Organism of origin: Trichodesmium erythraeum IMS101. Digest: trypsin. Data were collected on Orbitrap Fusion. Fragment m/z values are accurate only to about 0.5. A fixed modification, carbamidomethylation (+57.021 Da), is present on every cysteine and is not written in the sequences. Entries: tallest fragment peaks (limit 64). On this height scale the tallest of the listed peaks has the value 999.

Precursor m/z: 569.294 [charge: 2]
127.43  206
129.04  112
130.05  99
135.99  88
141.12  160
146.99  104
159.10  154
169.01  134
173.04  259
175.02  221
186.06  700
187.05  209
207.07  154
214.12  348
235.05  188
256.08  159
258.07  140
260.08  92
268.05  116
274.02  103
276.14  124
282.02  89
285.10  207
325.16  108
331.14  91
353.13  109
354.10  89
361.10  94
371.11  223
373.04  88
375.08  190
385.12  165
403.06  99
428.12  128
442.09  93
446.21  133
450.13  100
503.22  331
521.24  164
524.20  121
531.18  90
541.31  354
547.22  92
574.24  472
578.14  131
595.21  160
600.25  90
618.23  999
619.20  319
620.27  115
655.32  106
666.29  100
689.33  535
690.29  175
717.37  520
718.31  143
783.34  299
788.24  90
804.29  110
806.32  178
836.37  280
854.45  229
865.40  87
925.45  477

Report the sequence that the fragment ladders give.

Precursor m/z 569.294, charge 2+, neutral mass 1136.573 Da.

From the C-terminus, the y series, with water plus one proton (19.018) as its origin:
y1 146.99: +127.97 = K/Q
y2 276.14: +129.15 = E
y3 375.08: +98.94 = V
y4 446.21: +71.13 = A
y5 547.22: +101.01 = T
y6 618.23: +71.01 = A
y7 717.37: +99.14 = V
The last y ion falls 420.21 short of MH+, which corresponds to a stretch that the mass alone does not identify

The steps fix [gap 420.21]VATAVE(K/Q), where a mass stands for residues that they leave open.

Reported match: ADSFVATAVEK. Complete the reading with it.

ADSF weighs 420.164, for the gap of 420.21.
The whole peptide comes to 1136.571 Da, against 1136.573 measured.

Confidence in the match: 0.99
Marked peaks: y6 at 618.23 | y7 at 717.37 | y6 M+1 at 619.20 | y3 at 375.08 | b3-H2O at 256.08 | a2 at 159.10 | y7 M+1 at 718.31 | y2-H2O at 258.07 | b2-H2O at 169.01 | y4 at 446.21 | y2 at 276.14 | y1-H2O at 129.04 | y1 at 146.99 | b3 at 274.02 | b4-H2O at 403.06 | y5 at 547.22